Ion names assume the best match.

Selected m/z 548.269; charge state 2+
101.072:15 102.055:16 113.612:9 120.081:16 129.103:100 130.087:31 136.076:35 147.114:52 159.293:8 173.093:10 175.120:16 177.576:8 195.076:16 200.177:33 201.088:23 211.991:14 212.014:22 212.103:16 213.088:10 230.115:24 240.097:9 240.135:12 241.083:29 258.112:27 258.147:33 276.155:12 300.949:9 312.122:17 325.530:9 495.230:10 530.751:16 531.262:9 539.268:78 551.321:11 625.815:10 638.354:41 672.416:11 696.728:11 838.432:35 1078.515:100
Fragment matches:
mz,ion
101.072,a1+
102.055,imm E
120.081,imm F
129.103,y1-H2O+
130.087,y1-NH3+
147.114,y1+
173.093,int EA-CO
201.088,int EA
230.115,a2+
240.097,b2-H2O+
241.083,b2-NH3+
258.112,b2+
258.147,y2-H2O+
276.155,y2+
312.122,b3-NH3+
539.268,parent-H2O++
551.321,y4+
638.354,y5+
838.432,y7+
ID: QEAESFKEK (confident)
Mods: none
Formula: C47H74N12O18
Calculated mass: 1094.5244 Da
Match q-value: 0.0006
Protein: Phosphoenolpyruvate-protein phosphotransferase (ptsI, P08838)
Protein positions: 543-551

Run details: The sample material stems from Bacillus subtilis subsp. subtilis str. 168. Sample conditions: strain: 168. Digestion of the proteins employed trypsin. Instrument for these spectra: Q Exactive.